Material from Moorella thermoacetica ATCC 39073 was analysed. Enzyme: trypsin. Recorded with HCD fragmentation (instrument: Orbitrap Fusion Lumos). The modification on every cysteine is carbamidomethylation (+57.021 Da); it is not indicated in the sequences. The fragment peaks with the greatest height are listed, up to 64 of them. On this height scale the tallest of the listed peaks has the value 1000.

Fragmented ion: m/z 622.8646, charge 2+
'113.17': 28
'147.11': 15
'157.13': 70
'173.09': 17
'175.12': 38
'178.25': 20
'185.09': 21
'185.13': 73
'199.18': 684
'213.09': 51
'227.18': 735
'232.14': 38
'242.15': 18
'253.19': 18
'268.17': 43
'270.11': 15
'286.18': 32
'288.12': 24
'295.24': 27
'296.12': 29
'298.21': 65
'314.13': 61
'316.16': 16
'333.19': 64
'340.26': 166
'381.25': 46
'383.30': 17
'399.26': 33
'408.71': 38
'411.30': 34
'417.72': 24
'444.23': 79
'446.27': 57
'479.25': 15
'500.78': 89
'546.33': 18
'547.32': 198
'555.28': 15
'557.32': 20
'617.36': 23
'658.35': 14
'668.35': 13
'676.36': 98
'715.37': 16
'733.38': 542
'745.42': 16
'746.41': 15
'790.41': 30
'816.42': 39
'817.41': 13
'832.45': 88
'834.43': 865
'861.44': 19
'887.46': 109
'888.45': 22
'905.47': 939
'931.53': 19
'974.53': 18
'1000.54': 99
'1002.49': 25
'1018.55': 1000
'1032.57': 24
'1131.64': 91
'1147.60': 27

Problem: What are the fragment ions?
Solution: 157.13 [int LA-CO] | 173.09 [int AT] | 175.12 [y1] | 185.13 [int LA] | 199.18 [a2] | 227.18 [b2] | 232.14 [y2] | 268.17 [int LAT-H2O] | 270.11 [int TGE-H2O] | 286.18 [int LAT] | 288.12 [int TGE] | 298.21 [int LLA] | 316.16 [y3-NH3] | 333.19 [y3] | 340.26 [b3] | 383.30 [a4] | 399.26 [int LLAT] | 408.71 [y8-H2O++] | 411.30 [b4] | 417.72 [y8++] | 444.23 [y9-H2O++] | 446.27 [y4] | 500.78 [y10-H2O++] | 547.32 [y5] | 658.35 [y6-H2O] | 676.36 [y6] | 715.37 [y7-H2O] | 733.38 [y7] | 816.42 [y8-H2O] | 817.41 [y8-NH3] | 834.43 [y8] | 887.46 [y9-H2O] | 905.47 [y9] | 1000.54 [y10-H2O] | 1018.55 [y10] | 1131.64 [y11]

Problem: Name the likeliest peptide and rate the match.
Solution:
#1 ILLATGETLTGR (confidence 0.99)

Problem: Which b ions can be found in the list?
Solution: b2, b3 and b4.

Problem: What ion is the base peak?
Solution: At m/z 1018.55 the ion is y10, which denotes the last 10 residues (LATGETLTGR), charge 1+.